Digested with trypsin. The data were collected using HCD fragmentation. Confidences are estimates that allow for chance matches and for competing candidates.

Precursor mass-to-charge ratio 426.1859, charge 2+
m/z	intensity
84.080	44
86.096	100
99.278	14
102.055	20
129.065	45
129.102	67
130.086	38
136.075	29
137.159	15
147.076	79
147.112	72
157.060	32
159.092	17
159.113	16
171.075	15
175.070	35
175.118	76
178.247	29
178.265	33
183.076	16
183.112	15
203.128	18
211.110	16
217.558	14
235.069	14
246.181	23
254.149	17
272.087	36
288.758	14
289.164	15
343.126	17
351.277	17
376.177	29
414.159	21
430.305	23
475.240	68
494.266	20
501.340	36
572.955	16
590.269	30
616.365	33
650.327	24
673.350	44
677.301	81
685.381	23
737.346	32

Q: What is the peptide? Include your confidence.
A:
1. SSSDWNR | confident

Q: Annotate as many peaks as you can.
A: {"y5+": 677.301, "a2+": 147.076, "y1+": 175.118, "y3+": 475.240, "b2+": 175.070, "b2-H2O+": 157.060, "y4+": 590.269, "immonium W": 159.092, "y2+": 289.164}